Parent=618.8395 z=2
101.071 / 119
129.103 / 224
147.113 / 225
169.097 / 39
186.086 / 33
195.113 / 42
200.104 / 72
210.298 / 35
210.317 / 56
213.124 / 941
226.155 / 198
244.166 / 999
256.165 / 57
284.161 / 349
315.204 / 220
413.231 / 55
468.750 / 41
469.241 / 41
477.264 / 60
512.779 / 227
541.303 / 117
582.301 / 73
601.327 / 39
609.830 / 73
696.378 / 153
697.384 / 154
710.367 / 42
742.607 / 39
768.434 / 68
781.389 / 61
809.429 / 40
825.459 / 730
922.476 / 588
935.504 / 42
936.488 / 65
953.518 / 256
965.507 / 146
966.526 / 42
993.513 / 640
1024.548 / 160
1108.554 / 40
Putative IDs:
#1 (+27.99)-LAAQGARPEAPK [probable]
PTMs: formylation on the N-terminus
Elemental formula: C53H89N17O17
Monoisotopic mass: 1235.6622 Da
Intensity explained: 90%
Bond coverage: 8 of 11
From protein: Prolyl hydroxylase EGLN2 (EGLN2, Q96KS0)
Species: Homo sapiens
Labelled peaks:
  101.071 immonium Q
  129.103 y(1)-H2O
  147.113 y(1)
  169.097 internal-AP
  186.086 internal-QG
  195.113 b(2)-H2O
  200.104 internal-AQ
  213.124 b(2)
  226.155 y(2)-H2O
  244.166 y(2)
  256.165 a(3)
  284.161 b(3)
  315.204 y(3)
  413.231 y(8)^2
  468.750 y(9)-NH3^2
  469.241 b(5)
  477.264 y(9)^2
  512.779 y(10)^2
  541.303 y(5)
  609.830 precursor-H2O^2
  696.378 b(7)
  768.434 y(7)
  825.459 y(8)
  922.476 b(9)
  935.504 y(9)-H2O
  936.488 y(9)-NH3
  953.518 y(9)
  993.513 b(10)
  1024.548 y(10)

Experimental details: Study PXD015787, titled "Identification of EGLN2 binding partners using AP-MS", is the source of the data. Sample species: Homo sapiens. Conditions of this sample: material: cell lysate GST pull-down; extract: GST affinity purification, tryptic peptides. The protease here was trypsin. The measurements used Q Exactive as the mass spectrometer and HCD for fragmentation.